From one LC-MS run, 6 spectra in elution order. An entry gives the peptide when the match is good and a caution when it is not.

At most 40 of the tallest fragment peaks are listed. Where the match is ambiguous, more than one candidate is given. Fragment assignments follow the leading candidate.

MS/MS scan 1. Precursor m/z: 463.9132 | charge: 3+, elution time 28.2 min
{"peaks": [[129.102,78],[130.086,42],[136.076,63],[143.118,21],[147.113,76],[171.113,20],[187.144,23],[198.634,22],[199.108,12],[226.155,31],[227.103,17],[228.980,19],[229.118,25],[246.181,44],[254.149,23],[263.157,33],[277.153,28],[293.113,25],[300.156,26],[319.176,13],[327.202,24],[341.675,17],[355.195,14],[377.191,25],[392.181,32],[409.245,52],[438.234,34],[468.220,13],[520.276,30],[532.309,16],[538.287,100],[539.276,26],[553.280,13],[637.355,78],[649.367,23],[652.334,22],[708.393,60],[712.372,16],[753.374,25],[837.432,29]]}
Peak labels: 147.113 -> y1+, 246.181 -> y2+, 409.245 -> y3+, 538.287 -> y4+, 637.355 -> y5+, 708.393 -> y6+, 837.432 -> y7+, 226.155 -> b2+, 327.202 -> b3+, 277.153 -> b5++, 341.675 -> b6++, 753.374 -> b7+, 377.191 -> b7++, 129.102 -> y1-H2O+, 130.086 -> y1-NH3+, 520.276 -> y4-H2O+, 143.118 -> internal-AV-CO, 171.113 -> internal-AV, 199.108 -> internal-TP, 227.103 -> internal-PE, 229.118 -> internal-VE, 293.113 -> internal-EY, 300.156 -> internal-EAV, 392.181 -> internal-VEY, 136.076 -> imm Y
Putative IDs:
  PKTPEEAVEYVK (confidence 99%)
Formula: C63H100N14O21
Precursor mass error: -0.7 ppm
Cleavages seen: 9 of 11
Measured neutral mass: 1388.718 Da

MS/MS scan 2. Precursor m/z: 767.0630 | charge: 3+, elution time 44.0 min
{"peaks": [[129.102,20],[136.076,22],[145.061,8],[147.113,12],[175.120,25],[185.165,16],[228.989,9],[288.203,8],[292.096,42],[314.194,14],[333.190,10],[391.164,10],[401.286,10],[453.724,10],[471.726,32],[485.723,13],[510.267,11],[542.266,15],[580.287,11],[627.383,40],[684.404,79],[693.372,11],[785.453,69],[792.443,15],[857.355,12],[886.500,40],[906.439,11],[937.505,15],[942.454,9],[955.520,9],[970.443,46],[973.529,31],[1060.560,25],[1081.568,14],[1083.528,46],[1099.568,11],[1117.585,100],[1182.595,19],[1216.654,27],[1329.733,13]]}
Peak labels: 175.120 -> y1+, 288.203 -> y2+, 401.286 -> y3+, 627.383 -> y5+, 314.194 -> y5++, 684.404 -> y6+, 785.453 -> y7+, 886.500 -> y8+, 973.529 -> y9+, 1060.560 -> y10+, 1117.585 -> y11+, 1216.654 -> y12+, 1329.733 -> y13+, 145.061 -> b2+, 292.096 -> b3+, 391.164 -> b4+, 857.355 -> b9+, 970.443 -> b10+, 485.723 -> b10++, 1083.528 -> b11+, 542.266 -> b11++, 1182.595 -> b12+, 955.520 -> y9-H2O+, 1099.568 -> y11-H2O+, 906.439 -> b10-CH4SO+
Putative IDs:
  SGM[+15.9949]VANSHGILVGSSTTGPEILR (confidence 99%)
Formula: C96H163N29O34S
Precursor mass error: +1.5 ppm
Cleavages seen: 16 of 22
Measured neutral mass: 2298.167 Da

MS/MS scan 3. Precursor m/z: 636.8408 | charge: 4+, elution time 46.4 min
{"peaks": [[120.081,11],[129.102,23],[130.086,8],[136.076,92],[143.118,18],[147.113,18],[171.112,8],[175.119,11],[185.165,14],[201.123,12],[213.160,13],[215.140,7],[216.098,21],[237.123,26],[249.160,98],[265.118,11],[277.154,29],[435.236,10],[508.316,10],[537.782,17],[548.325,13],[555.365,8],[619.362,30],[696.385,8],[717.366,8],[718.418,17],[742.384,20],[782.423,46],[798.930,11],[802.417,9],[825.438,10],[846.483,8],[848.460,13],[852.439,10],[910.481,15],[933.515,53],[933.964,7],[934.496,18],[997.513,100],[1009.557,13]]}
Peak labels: 147.113 -> y1+, 696.385 -> y6+, 852.439 -> y15++, 933.964 -> y16++, 171.112 -> b2+, 129.102 -> y1-H2O+, 130.086 -> y1-NH3+, 143.118 -> a2+, 136.076 -> imm Y
Putative IDs:
  GLPPTLVYTGLNDDRVHPMHALK (confidence 60%)
  something unlisted (confidence 40%)
Measured neutral mass: 2543.334 Da

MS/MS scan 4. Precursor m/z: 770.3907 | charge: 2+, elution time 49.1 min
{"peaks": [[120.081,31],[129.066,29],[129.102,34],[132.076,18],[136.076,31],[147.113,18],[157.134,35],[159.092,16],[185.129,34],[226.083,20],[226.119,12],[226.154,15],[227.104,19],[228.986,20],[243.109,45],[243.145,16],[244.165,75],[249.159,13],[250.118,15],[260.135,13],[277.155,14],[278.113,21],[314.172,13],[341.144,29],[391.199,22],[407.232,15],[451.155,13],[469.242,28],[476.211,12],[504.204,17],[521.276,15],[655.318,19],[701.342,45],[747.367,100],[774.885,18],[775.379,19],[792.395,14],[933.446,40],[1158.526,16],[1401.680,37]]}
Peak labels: 147.113 -> y1+, 792.395 -> y7+, 185.129 -> b2+, 314.172 -> b3+, 129.102 -> y1-H2O+, 775.379 -> y7-NH3+, 157.134 -> a2+, 136.076 -> imm Y
Putative IDs:
  ALEYGTIDM[+15.9949]GLNVK (confidence 90%)
Formula: C67H110N16O23S
Precursor mass error: +1.2 ppm
Cleavages seen: 4 of 13
Measured neutral mass: 1538.767 Da

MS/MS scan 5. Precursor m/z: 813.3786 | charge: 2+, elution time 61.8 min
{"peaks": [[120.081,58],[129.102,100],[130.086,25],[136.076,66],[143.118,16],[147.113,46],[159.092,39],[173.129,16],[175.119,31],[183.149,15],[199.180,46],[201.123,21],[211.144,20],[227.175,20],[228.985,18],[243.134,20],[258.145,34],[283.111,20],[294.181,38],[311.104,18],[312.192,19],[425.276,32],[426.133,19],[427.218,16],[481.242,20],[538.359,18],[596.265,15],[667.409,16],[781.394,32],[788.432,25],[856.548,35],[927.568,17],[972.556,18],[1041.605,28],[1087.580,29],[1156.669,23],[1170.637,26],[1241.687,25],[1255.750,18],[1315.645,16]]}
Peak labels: 147.113 -> y1+, 294.181 -> y2+, 129.102 -> y1-H2O+, 130.086 -> y1-NH3+, 120.081 -> imm F, 136.076 -> imm Y, 159.092 -> imm W
Putative IDs:
  [-17.0265]-QAKDDEEAYLWFK (confidence 60%)
  something unlisted (confidence 40%)
Measured neutral mass: 1624.743 Da

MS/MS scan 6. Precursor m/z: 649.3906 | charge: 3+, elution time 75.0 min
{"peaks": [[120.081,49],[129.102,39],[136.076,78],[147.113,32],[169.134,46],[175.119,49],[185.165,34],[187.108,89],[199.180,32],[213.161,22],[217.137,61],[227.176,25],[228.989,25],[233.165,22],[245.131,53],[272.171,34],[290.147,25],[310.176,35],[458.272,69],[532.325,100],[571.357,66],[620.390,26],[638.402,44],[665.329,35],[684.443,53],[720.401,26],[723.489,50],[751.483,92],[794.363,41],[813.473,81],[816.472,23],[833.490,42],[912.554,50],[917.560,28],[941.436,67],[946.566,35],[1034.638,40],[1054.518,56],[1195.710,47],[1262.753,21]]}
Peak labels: 175.119 -> y1+, 532.325 -> y4+, 816.472 -> y7+, 227.176 -> b2+, 720.401 -> b6+, 833.490 -> b7+, 946.566 -> b8+, 199.180 -> a2+, 120.081 -> imm F
Putative IDs:
  LLQDHILLLANGIPFLR (confidence 90%)
Formula: C92H152N24O22
Precursor mass error: -0.7 ppm
Cleavages seen: 7 of 16
Measured neutral mass: 1945.150 Da

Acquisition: Recorded for this sample: organism: Metallosphaera javensis and Candidatus Micrarchaeota ARM-1; material: whole cells; treatment: co-culture with symbiont ARM-1. Peptides were generated by digestion with trypsin. Spectra from Orbitrap Exploris 480, fragmentation method HCD.